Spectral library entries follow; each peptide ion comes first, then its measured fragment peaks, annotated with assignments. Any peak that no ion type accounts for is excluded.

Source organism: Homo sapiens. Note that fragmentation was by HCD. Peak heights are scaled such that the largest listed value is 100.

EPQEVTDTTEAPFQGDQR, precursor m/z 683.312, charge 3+
120.08 2 <F immonium>
175.12 4 <y1>
209.09 5 <b2-H2O>
213.09 3 <int TE-H2O>
217.08 1 <int TD>
217.13 12 <int PF-CO>
226.12 3 <int PQ>
231.10 4 <int TE>
245.13 6 <int PF>
258.11 12 <int QE>
286.15 3 <y2-NH3>
303.18 41 <y2>
337.15 17 <b3-H2O>
355.16 5 <b3>
357.18 5 <int QEV>
373.19 5 <int PFQ>
415.69 3 <y7-NH3^2>
424.21 35 <y7^2>
454.23 4 <int PQEV>
459.73 6 <y8^2>
466.19 18 <b4-H2O>
475.23 15 <y4>
484.21 3 <b4>
545.24 7 <int PFQGD>
555.28 2 <a5>
565.26 18 <b5-H2O>
583.27 7 <b5>
586.26 5 <y5-NH3>
603.28 23 <y5>
666.31 6 <b6-H2O>
750.35 23 <y6>
799.35 5 <b7>
830.38 5 <y7-NH3>
847.41 100 <y7>
882.38 6 <b8-H2O>
900.40 5 <b8>
918.44 16 <y8>
983.44 9 <b9-H2O>
1001.44 2 <b9>
1047.49 8 <y9>
1112.47 3 <b10-H2O>
1130.49 4 <b10>
1201.52 3 <b11>
Match confidence: 0.99

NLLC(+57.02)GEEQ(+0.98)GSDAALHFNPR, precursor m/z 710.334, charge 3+
102.06 7 <E immonium>
110.07 16 <H immonium>
120.08 14 <F immonium>
133.04 13 <C(cam) immonium>
175.12 14 <y1>
187.07 12 <int GE>
200.14 100 <a2>
218.06 9 <int C(+57.02)G>
228.13 55 <b2>
255.15 6 <y2-NH3>
259.09 8 <int EE>
272.17 22 <y2>
274.12 11 <int LC(+57.02)>
323.21 6 <b3-H2O>
335.68 7 <y5^2>
341.22 37 <b3>
347.10 20 <int C(+57.02)GE>
386.21 19 <y3>
463.26 10 <y8^2>
476.15 11 <int C(+57.02)GEE>
533.28 38 <y4>
592.79 16 <y11^2>
657.32 9 <y12^2>
670.34 61 <y5>
712.83 8 <y13-H2O^2>
721.84 13 <y13^2>
783.43 26 <y6>
805.86 8 <y15-H2O^2>
814.87 25 <y15^2>
854.46 25 <y7>
886.37 10 <y16-NH3^2>
894.88 29 <y16^2>
925.50 28 <y8>
951.43 13 <y17^2>
1040.53 14 <y9>
1127.56 13 <y10>
1184.58 43 <y11>
1313.63 19 <y12>
1442.66 8 <y13>
1443.67 9 <y13 13C>
Match confidence: 0.99

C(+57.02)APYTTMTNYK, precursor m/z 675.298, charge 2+
129.10 37 <y1-H2O>
130.09 12 <y1-NH3>
133.04 14 <a1>
136.08 24 <Y immonium>
147.11 27 <y1>
204.08 100 <a2>
216.10 4 <int TN>
232.08 34 <b2>
233.13 42 <int PY-CO>
261.12 21 <int PY>
310.17 5 <y2>
329.13 4 <b3>
424.22 9 <y3>
525.27 14 <y4>
550.76 11 <y9-H2O^2>
559.76 9 <y9^2>
638.30 9 <y5-H2O>
757.36 17 <y6>
858.40 39 <y7>
1003.45 4 <y8-H2O>
1021.46 24 <y8>
1101.51 4 <y9-NH3>
1118.52 37 <y9>
Match confidence: 0.99